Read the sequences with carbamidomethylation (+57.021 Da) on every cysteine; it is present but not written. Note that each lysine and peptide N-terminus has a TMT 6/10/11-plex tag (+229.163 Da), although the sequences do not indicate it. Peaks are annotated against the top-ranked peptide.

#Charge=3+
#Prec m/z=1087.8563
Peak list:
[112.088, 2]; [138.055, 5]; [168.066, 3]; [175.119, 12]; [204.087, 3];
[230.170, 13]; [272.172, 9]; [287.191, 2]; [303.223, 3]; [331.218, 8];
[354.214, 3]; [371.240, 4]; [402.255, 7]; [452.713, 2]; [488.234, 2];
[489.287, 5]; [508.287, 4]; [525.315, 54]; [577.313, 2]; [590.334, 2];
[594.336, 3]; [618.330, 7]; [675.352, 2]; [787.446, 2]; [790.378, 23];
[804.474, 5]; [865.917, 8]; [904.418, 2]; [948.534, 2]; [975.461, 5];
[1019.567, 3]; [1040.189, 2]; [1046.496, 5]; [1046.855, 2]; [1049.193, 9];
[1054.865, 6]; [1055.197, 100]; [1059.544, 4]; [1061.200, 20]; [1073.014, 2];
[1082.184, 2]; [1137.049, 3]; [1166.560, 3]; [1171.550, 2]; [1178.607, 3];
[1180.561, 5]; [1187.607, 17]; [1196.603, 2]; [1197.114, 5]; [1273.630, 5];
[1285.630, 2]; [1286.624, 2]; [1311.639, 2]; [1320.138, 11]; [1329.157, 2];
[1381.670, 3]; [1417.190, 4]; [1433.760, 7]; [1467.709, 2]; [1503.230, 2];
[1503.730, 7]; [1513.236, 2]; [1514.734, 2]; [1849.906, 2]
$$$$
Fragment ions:
mz,ion
175.12,y1
371.24,y3
525.32,y5
331.22,b1
402.26,b2
489.29,b3
618.33,b4
675.35,b5
790.38,b6
904.42,b8
975.46,b9
1046.50,b10
865.92,b19^2+
1073.01,b23^2+
1137.05,b25^2+
1180.56,b26^2+
1285.63,b28^2+
354.21,y3-NH3
508.29,y5-NH3
594.34,y6-H3PO4
804.47,y8-H3PO4
948.53,y10-H3PO4
1019.57,y11-H3PO4
1286.62,y13-NH3
1433.76,y15-H3PO4
1059.54,y24-H3PO4^2+
1187.61,y28-H3PO4^2+
1273.63,y30-H3PO4^2+
1381.67,y32-H3PO4^2+
1417.19,y33-H3PO4^2+
1171.55,b26-H2O^2+
1320.14,b29-H3PO4^2+
303.22,a1
590.33,a4
1055.20,precursor-H3PO4^3+
1082.18,precursor-NH3^3+
112.09,imm R-NH3
230.17,whole tag
Ranking: {"TASEGDGGAAGGAGTAGGRPMSVAGSPLS(ph)PGPVR": "95%"}
PTMs: phosphorylation on S29; Formula: C128[13C]4H219N41[15N]O50PS; Theoretical neutral mass: 3260.5448 Da; Error: +0.7 ppm; Bond coverage: 17 of 33; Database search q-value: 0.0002; Protein: Insulin receptor substrate 2 (Irs2, F1MAL5); Protein positions: 361-394; Organism: Rattus norvegicus; Precursor neutral mass: 3260.547 Da; Residues the ladder does not order: G11-R19, P20-V23, A24-G25, P27-L28, P30-G31, P32-V33

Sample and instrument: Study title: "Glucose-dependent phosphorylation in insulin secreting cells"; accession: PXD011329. The sample is from Rattus norvegicus. Sample details: strain: INS-1E; material: cell lysate; medium: Krebs-Ringer bicarbonate HEPES buffer; extract: TiO2 phosphopeptide-enriched; multiplexed conditions: high glucose 16.7 mM and low glucose 2.5 mM at 5, 30 and 60 min. Enzyme used for proteolysis: trypsin. The data come from LTQ Orbitrap Elite.